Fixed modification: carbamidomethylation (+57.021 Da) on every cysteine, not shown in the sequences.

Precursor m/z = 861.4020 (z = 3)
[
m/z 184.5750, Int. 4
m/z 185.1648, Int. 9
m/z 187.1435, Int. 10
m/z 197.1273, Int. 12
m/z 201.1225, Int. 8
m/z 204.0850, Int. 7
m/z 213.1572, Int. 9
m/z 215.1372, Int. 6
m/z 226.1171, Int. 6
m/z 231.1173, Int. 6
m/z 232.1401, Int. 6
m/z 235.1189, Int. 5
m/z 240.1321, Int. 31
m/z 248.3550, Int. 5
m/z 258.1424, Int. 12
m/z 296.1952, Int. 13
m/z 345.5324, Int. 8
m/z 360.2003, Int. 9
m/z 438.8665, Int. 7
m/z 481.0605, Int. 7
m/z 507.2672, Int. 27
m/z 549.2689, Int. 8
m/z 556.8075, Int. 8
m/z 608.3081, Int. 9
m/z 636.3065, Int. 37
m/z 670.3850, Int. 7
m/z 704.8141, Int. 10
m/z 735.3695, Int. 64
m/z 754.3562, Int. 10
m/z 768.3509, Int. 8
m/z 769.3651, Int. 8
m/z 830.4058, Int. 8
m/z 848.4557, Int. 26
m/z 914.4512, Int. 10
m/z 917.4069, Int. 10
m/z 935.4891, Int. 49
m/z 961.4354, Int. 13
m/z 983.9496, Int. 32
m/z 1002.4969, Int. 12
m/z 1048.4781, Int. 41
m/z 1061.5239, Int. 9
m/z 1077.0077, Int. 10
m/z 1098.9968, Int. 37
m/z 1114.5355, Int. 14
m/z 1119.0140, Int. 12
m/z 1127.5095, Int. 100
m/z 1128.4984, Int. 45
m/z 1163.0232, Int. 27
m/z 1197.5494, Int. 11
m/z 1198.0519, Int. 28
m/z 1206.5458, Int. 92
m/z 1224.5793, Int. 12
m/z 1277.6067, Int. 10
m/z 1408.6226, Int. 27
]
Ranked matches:
1. GISAGTELRSPCECESLVEFQGR, high, 99%
Calculated monoisotopic mass: 2581.1901 Da | Error: -2.3 ppm | Cleavages seen: 14 of 22 | From protein: Matrilin-4 (MATN4, O95460) | Position in protein: 570-592 | Protein's organism: Homo sapiens | Measured neutral mass: 2581.184 Da | Stretches of unproven order: G1-I2, L8-E13, C14-E15, G22-R23
Labelled peaks:
y2	232.1401
y3	360.2003
y4	507.2672
y5	636.3065
y6	735.3695
y7	848.4557
y8	935.4891
y10	1224.5793
y16²⁺	983.9496
y17²⁺	1048.4781
y18²⁺	1098.9968
y19²⁺	1127.5095
y20²⁺	1163.0232
y21²⁺	1206.5458
b3	258.1424
y19-NH3²⁺	1119.0140
y21-H2O²⁺	1197.5494
y21-NH3²⁺	1198.0519
b3-H2O	240.1321
internal-LV-CO	185.1648
internal-IS	201.1225
internal-LV	213.1572

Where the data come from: The specimen is from Homo sapiens. Experimental condition: material: urine; method: MStern blot, Q Exactive, 75 min gradient, DDA. Fragment ions were generated by HCD.